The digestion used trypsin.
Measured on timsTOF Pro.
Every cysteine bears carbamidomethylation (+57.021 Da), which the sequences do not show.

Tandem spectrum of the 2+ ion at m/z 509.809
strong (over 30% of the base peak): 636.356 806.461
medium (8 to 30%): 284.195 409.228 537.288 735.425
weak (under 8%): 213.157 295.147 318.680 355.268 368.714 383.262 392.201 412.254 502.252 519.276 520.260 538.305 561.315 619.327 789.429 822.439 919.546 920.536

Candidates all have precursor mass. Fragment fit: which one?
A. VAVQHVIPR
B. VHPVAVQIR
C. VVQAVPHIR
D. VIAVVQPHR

Option D. Looking at matched b and y ions, we get 1 for A, 1 for B, 1 for C and 10 for D.

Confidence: 0.99
Explained peaks:
  409.228 y(3)
  537.288 y(4)
  636.356 y(5)
  318.680 y(5)^2
  735.425 y(6)
  806.461 y(7)
  919.546 y(8)
  213.157 b(2)
  284.195 b(3)
  383.262 b(4)
  295.147 y(2)-NH3
  392.201 y(3)-NH3
  519.276 y(4)-H2O
  520.260 y(4)-NH3
  619.327 y(5)-NH3
  789.429 y(7)-NH3
  355.268 a(4)